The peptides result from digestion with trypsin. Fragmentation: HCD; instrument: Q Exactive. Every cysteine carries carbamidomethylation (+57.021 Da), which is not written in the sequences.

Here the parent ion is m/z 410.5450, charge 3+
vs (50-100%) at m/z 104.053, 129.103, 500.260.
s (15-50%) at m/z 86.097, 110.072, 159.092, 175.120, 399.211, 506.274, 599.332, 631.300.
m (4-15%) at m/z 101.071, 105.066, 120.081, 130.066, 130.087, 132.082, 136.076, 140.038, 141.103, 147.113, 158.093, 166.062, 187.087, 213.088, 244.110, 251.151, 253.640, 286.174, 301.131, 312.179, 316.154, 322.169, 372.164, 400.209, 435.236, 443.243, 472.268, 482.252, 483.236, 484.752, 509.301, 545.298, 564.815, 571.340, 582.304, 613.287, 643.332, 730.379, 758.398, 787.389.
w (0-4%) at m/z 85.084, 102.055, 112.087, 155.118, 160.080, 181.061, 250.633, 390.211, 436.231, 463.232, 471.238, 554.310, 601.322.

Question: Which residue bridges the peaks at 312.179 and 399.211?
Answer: gap=87.032; residue=serine (S); residue mass=87.032

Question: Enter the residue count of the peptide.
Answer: Residue count: 11.

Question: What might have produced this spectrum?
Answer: KAGWGVMTSHR, 99%

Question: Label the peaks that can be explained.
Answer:
* 104.053 = immonium M
* 110.072 = immonium H
* 112.087 = immonium R-NH3
* 120.081 = b3-H2O++
* 158.093 = y1-NH3+
* 159.092 = immonium W
* 175.120 = y1+
* 244.110 = int GW
* 250.633 = b5++
* 301.131 = int GWG
* 312.179 = y2+
* 316.154 = y5++
* 399.211 = y3+
* 443.243 = b4+
* 472.268 = a5+
* 482.252 = b5-H2O+
* 483.236 = b5-NH3+
* 500.260 = b5+
* 571.340 = a6+
* 582.304 = b6-NH3+
* 599.332 = b6+
* 613.287 = y5-H2O+
* 631.300 = y5+
* 730.379 = b7+
* 787.389 = y7+

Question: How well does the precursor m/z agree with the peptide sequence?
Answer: From the calculated m/z, 410.5451, an error of -0.3 ppm follows.

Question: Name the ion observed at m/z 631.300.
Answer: At m/z 631.300 the ion is y5+, which denotes the last 5 residues (MTSHR), charge 1+.